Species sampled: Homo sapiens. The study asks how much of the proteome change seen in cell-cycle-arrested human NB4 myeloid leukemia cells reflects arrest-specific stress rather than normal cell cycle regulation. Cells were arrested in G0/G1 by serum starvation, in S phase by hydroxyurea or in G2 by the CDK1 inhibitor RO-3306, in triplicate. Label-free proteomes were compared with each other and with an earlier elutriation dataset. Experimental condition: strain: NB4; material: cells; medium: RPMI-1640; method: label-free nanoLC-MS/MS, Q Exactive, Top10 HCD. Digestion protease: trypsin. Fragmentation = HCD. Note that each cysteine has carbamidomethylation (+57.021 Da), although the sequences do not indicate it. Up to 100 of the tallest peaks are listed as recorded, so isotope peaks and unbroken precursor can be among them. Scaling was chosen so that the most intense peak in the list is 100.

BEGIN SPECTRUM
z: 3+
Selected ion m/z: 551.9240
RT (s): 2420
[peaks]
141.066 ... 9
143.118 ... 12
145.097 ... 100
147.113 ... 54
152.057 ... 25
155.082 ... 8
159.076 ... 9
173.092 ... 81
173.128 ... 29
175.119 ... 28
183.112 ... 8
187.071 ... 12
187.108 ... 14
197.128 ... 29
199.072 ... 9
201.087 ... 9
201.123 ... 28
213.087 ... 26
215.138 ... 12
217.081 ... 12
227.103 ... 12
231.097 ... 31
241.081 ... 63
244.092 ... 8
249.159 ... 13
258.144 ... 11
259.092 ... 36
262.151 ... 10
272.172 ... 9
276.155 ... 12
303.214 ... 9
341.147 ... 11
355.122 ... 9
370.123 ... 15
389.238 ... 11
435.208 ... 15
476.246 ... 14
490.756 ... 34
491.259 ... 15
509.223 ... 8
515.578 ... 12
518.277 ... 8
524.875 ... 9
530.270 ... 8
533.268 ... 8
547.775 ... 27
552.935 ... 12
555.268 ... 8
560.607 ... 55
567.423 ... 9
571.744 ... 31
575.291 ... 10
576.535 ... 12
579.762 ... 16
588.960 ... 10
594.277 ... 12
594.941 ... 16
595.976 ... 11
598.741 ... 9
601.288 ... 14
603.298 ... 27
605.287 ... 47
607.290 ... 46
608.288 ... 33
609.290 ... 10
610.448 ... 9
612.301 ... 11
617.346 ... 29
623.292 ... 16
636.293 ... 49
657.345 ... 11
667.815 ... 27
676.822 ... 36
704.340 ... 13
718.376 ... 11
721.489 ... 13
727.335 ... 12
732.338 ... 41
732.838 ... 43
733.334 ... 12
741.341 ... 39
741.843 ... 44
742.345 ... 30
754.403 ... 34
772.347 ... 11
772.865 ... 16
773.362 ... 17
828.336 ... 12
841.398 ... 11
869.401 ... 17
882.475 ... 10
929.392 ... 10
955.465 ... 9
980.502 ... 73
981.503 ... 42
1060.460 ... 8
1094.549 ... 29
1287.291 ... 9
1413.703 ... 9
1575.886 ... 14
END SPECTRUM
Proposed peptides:
- TAEEENPEHVEIQ(deam)K: secure, 99%
Modifications: deamidation on Q13
Elemental formula: C69H108N18O29
Calculated mass: 1652.7530 Da
Matched intensity: 42%
Cleavages seen: 11 of 13
Source protein: U3 small nucleolar ribonucleoprotein protein MPP10 (MPHOSPH10, O00566)
Protein positions: 485-498
Precursor neutral mass: 1652.750 Da
Identified fragments:
a2	145.10
y1	147.11
b2-H2O	155.08
b2	173.09
y2-H2O	258.14
y2	276.16
internal-ENP	341.15
y3	389.24
y8++	490.76
y8++ 13C	491.26
y4	518.28
y9++	547.78
y10-H2O++	603.30
y10++	612.30
y5	617.35
y11-H2O++	667.82
y11++	676.82
y12-H2O++	732.34
y12-NH3++	732.84
y12-NH3++ 13C	733.33
y12++	741.34
y12++ 13C	741.84
y12++ 13C2	742.35
y6	754.40
y8	980.50
y8 13C	981.50
y9	1094.55